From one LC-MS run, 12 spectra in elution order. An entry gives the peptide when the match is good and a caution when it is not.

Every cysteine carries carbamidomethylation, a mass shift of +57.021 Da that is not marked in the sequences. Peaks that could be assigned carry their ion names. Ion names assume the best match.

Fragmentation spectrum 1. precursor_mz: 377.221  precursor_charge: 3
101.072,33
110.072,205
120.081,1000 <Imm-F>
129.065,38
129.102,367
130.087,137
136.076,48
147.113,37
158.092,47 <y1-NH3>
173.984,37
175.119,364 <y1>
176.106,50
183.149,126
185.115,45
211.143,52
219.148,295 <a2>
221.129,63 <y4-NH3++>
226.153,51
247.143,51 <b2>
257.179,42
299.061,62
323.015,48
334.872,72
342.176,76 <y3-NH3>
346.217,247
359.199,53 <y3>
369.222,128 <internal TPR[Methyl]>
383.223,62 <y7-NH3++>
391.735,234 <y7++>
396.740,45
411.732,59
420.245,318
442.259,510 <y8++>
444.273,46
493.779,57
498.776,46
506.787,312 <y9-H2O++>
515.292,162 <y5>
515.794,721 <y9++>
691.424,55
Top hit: VFTPR[Methyl]GVPSR
ID confidence: 0.85
Could also be: none of these, probability 0.15
PTMs: methylation on R5
Bond coverage: 6 of 9
Source protein: Protein PRRC2A (PRRC2A, P48634)
Residues: 1160-1169

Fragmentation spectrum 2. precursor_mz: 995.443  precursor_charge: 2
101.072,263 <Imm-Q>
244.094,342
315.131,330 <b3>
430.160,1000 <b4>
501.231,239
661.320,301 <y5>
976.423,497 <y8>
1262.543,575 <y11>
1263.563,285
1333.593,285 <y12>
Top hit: DAQDVQASQAEADQ[Deamidated]QQTR
ID confidence: 0.30
Could also be: DAQDVQASQAEADQQQ[Deamidated]TR, probability 0.30; DAQDVQASQAEADQQ[Deamidated]QTR, probability 0.25
Too few site-determining ions to place the modification firmly.
Source protein: Ribosome-binding protein 1 (RRBP1, Q9P2E9)
Residues: 971-988

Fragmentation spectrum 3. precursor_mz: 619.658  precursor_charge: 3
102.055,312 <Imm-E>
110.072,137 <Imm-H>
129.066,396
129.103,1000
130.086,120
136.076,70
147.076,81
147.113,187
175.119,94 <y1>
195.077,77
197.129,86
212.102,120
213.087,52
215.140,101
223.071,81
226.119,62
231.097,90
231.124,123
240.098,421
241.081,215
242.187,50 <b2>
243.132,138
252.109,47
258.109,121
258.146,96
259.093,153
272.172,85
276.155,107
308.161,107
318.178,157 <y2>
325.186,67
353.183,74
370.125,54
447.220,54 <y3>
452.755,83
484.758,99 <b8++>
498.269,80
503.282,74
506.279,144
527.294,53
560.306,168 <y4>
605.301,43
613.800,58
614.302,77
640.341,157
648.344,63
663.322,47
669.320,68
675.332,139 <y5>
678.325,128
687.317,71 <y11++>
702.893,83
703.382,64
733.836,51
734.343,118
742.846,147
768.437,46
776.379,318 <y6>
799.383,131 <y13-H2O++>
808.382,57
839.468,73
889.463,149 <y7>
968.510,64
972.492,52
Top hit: LKNKHEAM[Oxidation]ITDLEE[Methyl]R
ID confidence: 0.85
Could also be: LKNKHEAM[Oxidation]ITDLE[Methyl]ER, probability 0.05
Too few site-determining ions to place the modification firmly.
PTMs: oxidation on M8 and methylation on E14
Bond coverage: 9 of 14
Source protein: Myosin-9 (MYH9, P35579)
Residues: 1021-1035

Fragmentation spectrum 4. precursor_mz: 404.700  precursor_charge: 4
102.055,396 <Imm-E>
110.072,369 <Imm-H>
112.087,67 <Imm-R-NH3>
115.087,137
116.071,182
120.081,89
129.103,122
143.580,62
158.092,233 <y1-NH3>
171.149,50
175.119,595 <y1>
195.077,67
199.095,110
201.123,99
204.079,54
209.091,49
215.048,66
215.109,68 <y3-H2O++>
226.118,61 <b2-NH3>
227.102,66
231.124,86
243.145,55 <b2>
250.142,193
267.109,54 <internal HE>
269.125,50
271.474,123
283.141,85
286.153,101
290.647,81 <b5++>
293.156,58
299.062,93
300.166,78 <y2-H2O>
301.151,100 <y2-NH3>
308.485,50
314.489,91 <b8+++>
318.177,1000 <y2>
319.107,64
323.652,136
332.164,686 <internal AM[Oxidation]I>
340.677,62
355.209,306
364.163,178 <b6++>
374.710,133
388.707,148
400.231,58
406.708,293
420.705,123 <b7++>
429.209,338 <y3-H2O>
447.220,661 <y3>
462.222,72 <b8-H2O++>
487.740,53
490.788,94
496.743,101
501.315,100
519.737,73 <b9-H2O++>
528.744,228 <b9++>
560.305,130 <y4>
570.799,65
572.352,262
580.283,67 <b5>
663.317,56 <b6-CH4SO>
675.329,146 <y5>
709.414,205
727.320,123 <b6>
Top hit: NKHEAM[Oxidation]ITDLEE[Methyl]R
ID confidence: 0.90
Could also be: nothing close
PTMs: oxidation on M6 and methylation on E12
Bond coverage: 9 of 12
Source protein: Myosin-9 (MYH9, P35579)
Residues: 1023-1035

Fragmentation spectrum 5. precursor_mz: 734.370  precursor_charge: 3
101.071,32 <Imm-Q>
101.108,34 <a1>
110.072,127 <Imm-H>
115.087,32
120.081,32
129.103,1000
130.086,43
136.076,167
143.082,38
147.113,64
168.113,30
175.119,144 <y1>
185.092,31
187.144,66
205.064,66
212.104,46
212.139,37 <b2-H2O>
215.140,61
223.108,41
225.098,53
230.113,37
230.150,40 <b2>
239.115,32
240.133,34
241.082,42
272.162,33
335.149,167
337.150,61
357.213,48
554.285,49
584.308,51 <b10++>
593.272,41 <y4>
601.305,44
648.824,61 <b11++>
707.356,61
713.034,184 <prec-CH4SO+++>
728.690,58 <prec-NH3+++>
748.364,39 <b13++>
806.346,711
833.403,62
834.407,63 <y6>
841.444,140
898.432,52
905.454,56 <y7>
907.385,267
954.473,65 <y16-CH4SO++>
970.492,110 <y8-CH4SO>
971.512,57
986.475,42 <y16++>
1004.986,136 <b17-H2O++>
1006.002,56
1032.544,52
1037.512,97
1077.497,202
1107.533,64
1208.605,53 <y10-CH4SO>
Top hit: KTLEEEAKTHEAQIQE[Methyl]M[Oxidation]R
ID confidence: 0.40
Could also be: none of these, probability 0.60

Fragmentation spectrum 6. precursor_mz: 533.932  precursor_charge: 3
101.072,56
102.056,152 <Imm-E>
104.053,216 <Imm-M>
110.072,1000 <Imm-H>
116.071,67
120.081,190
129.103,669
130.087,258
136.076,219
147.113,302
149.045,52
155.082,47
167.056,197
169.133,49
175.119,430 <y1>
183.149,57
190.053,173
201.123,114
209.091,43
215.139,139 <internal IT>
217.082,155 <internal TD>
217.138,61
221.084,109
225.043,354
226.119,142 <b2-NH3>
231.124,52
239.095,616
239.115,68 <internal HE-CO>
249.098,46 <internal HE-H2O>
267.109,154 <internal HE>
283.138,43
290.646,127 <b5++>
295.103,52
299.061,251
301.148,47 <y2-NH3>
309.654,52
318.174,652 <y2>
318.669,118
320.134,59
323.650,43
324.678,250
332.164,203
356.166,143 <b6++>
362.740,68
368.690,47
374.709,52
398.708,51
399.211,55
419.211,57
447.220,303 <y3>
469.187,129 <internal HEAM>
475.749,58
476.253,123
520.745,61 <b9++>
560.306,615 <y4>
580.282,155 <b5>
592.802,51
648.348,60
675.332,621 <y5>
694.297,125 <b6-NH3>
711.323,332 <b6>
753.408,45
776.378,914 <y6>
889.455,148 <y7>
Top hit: NKHEAMITDLEE[Methyl]R
ID confidence: 0.80
Could also be: NKHEAMITDLE[Methyl]ER, probability 0.05
Too few site-determining ions to place the modification firmly.
Source protein: Myosin-9 (MYH9, P35579)
Residues: 1023-1035

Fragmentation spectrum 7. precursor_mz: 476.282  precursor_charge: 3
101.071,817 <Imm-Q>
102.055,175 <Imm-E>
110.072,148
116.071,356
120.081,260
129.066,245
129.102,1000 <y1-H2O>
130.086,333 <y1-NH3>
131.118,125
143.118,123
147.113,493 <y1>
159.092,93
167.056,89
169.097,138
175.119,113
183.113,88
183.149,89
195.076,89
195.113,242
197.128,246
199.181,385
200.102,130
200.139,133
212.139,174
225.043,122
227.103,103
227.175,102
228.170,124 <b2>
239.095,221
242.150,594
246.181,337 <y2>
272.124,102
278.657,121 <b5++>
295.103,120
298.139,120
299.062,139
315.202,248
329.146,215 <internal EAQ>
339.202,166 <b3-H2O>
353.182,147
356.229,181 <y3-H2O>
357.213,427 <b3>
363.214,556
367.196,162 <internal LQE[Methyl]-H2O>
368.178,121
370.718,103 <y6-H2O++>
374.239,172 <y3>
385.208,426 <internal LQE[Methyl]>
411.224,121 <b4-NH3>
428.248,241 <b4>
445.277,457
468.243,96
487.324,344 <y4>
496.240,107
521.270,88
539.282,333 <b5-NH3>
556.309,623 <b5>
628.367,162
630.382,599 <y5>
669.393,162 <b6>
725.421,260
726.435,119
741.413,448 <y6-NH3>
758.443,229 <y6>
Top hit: KVEAQLQE[Methyl]LQVK
ID confidence: 0.90
Could also be: nothing close
PTMs: methylation on E8
Bond coverage: 10 of 11
Source protein: Myosin-9 (MYH9, P35579)
Residues: 1249-1260

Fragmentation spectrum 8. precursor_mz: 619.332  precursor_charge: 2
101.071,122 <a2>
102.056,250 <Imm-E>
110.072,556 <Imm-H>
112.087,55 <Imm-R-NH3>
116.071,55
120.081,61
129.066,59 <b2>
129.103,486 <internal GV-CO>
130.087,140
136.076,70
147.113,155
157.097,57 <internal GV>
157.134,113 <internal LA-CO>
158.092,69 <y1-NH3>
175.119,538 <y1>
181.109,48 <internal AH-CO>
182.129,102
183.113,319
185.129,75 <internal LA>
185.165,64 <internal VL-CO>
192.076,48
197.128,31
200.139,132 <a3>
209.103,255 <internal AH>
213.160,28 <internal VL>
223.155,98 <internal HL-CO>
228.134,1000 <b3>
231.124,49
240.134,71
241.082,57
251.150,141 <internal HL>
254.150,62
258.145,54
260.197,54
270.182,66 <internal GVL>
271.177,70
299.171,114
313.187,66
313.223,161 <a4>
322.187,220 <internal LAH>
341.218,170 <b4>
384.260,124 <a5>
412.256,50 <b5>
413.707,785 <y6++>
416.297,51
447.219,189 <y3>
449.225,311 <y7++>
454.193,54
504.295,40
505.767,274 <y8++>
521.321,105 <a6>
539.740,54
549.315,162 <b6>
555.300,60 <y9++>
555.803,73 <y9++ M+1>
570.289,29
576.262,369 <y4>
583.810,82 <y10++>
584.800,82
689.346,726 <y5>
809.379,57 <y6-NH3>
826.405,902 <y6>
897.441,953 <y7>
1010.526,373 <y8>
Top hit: AGVLAHLEE[Methyl]ER
ID confidence: 0.45
Could also be: AGVLAHLEEE[Methyl]R, probability 0.45
Too few site-determining ions to place the modification firmly.

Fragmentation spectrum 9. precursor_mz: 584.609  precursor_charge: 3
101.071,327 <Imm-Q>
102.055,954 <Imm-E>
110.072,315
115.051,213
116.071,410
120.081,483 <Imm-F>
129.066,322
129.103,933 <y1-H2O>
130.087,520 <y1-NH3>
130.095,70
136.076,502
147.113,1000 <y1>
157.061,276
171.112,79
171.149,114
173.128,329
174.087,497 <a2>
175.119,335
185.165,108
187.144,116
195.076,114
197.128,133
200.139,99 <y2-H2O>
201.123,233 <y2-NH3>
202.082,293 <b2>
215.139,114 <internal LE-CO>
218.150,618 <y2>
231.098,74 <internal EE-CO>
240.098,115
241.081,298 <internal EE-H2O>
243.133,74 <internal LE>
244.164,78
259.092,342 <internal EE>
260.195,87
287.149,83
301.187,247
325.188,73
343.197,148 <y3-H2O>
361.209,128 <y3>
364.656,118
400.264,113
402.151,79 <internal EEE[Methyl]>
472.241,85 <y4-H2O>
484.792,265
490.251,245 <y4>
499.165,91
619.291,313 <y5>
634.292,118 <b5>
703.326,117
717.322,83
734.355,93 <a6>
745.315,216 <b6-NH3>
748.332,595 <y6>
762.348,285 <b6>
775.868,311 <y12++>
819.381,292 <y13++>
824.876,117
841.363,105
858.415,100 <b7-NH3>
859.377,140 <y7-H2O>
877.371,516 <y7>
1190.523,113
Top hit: NSFREQLEEEEE[Methyl]AK
ID confidence: 0.90
Could also be: nothing close
PTMs: methylation on E12
Bond coverage: 11 of 13
Source protein: Myosin-9 (MYH9, P35579)
Residues: 1339-1352

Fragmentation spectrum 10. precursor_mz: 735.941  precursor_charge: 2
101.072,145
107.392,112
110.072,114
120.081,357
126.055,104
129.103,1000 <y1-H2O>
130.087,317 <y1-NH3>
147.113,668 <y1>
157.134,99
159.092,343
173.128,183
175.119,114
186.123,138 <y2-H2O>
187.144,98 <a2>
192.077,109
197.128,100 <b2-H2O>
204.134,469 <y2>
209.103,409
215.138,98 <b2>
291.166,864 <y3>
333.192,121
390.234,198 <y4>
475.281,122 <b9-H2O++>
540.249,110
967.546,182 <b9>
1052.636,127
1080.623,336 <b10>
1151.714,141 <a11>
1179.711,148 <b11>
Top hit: LTEIRGPVTIVSGK as its M+1 isotope
ID confidence: 0.90
Could also be: nothing close
PTMs: none
Bond coverage: 6 of 13
Source protein: Ribosome biogenesis protein BMS1 homolog (BMS1, Q14692)
Residues: 111-124

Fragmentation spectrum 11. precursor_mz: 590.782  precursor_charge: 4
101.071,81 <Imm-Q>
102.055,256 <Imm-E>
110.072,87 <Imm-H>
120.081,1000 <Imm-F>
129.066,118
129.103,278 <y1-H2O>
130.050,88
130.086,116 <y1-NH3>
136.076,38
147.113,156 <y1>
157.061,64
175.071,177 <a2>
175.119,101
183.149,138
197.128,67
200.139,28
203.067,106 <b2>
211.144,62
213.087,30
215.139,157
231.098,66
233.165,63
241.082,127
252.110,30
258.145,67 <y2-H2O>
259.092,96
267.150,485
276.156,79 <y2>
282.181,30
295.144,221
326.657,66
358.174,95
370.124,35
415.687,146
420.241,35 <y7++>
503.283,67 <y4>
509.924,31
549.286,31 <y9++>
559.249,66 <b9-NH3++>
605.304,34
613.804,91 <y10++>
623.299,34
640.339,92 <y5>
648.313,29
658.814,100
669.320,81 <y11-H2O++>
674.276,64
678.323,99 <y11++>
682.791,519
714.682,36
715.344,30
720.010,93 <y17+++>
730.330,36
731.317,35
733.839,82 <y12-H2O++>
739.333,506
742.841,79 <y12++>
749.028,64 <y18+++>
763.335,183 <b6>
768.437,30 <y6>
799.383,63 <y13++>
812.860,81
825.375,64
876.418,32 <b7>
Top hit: N[Deamidated]SFREQLEEEEEAKHNLEK
ID confidence: 0.90
Could also be: NSFREQ[Deamidated]LEEEEEAKHNLEK, probability 0.05
Too few site-determining ions to place the modification firmly.
PTMs: deamidation on N1
Bond coverage: 13 of 18
Source protein: Myosin-9 (MYH9, P35579)
Residues: 1339-1357

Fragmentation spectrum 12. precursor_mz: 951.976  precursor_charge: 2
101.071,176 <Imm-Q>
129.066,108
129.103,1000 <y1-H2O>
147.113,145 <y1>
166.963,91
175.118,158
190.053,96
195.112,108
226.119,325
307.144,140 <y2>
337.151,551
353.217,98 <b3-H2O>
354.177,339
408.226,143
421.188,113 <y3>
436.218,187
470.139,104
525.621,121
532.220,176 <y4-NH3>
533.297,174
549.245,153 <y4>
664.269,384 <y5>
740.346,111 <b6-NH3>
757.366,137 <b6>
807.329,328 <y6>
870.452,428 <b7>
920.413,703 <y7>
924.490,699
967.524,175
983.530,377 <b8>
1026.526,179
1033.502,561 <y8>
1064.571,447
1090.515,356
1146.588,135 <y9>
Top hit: KLEEEQIILE[Methyl]DQNCK
ID confidence: 0.90
Could also be: nothing close
PTMs: methylation on E10
Bond coverage: 9 of 14
Source protein: Myosin-9 (MYH9, P35579)
Residues: 975-989

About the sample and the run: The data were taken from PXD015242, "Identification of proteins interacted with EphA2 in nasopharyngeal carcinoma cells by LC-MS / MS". The biological material was derived from Homo sapiens. The study sought proteins that interact with the receptor tyrosine kinase EphA2 in nasopharyngeal carcinoma cells. EphA2 complexes were co-immunoprecipitated from 5-8F cell lysates, resolved by SDS-PAGE, and the whole lane was cut into bands of different molecular weight; each band was analysed by LC-MS/MS in three replicates. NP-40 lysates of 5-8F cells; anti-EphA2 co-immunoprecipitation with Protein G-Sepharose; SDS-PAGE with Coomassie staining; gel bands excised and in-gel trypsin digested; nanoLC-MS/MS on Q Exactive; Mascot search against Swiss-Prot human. Sample conditions: strain: 5-8F nasopharyngeal carcinoma cell line; material: cell lysate; health: nasopharyngeal carcinoma; extract: anti-EphA2 co-immunoprecipitate, SDS-PAGE in-gel tryptic digest. Protease: trypsin. The instrument in this experiment was Q Exactive; ions were fragmented by HCD.